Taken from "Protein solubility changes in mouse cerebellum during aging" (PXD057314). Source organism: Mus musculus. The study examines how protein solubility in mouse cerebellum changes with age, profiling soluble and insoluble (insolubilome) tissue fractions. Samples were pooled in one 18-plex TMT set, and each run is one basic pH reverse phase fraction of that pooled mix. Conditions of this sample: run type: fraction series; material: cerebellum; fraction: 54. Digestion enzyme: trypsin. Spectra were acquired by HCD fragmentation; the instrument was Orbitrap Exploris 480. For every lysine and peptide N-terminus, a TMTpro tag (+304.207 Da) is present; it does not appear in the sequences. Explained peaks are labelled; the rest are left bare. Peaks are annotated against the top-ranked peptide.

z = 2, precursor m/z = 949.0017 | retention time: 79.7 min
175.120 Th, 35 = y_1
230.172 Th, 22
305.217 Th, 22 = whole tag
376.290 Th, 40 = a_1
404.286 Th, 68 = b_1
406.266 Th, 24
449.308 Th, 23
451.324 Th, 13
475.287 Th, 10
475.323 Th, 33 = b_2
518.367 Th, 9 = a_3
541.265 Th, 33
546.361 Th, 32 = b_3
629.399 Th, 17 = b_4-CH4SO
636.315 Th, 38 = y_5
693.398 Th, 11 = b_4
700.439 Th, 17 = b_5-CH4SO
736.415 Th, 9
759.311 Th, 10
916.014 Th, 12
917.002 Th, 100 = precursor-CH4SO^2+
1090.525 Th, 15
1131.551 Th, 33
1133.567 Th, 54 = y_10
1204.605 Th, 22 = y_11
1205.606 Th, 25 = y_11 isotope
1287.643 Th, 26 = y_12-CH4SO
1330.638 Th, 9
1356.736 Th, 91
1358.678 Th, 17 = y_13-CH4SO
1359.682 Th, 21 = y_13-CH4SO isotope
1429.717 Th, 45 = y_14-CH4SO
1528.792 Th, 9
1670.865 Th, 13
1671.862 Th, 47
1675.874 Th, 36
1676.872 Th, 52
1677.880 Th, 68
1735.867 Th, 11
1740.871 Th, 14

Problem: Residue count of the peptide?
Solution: 15 amino acid residues.

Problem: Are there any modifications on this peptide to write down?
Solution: Yes, as follows: oxidation on M4.

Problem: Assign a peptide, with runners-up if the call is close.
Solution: VAAM[Oxidation]APVTAEGFQER
Assignment confidence: 0.99

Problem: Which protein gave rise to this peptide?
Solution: Cytoplasmic 60S subunit biogenesis factor ZNF622 (Znf622, Q91VY9), residues 36 to 50 (shared; other genes: 1).